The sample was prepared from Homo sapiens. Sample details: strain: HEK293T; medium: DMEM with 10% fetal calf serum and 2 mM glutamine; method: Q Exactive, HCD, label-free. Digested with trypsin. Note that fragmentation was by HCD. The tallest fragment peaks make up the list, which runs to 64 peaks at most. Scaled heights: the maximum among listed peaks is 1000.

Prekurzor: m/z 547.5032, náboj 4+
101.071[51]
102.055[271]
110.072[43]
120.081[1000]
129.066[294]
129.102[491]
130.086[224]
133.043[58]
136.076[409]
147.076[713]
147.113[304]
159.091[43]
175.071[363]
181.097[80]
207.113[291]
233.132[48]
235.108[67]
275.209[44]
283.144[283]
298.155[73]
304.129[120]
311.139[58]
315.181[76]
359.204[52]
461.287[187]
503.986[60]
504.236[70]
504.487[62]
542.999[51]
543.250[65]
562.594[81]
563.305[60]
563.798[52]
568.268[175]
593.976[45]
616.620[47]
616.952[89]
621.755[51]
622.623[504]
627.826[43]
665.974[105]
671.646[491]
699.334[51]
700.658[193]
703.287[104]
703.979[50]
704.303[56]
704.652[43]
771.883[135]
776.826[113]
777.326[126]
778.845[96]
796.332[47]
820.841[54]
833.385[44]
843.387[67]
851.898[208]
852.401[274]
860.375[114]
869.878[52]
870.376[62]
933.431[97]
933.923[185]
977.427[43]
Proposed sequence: SSFYC(cam)C(cam)KEHQRQDWKK (0.99)
Modified residues: carbamidomethylation on C5 and carbamidomethylation on C6; Theoretical neutral mass: 2185.9786 Da; Matched intensity: 77%; Bond coverage: 10 of 15; Precursor neutral mass: 2185.984 Da
Fragment assignments:
120.081	imm. F
147.076	a2
622.623	y13^3
129.102	y1-18
671.646	y14^3
136.076	imm. Y
175.071	b2
147.113	y1
207.113	internal-SF-28
283.144	internal-FY-28
852.401	y12^2 iso1
102.055	imm. E
130.086	y1-17
851.898	y12^2
700.658	y15^3
461.287	y3
568.268	y12^3
771.883	y11^2
304.129	b3-18
933.431	y13^2
315.181	internal-WK
504.236	y14^4 iso1
235.108	internal-SF
843.387	y12-17^2
543.250	prec-17^4
504.487	y14^4 iso2
503.986	y14^4
563.305	y8^2
133.043	imm. C(cam)
311.139	internal-FY
542.999	prec-18^4
101.071	imm. Q
275.209	y2
159.091	imm. W
627.826	y9^2
110.072	imm. H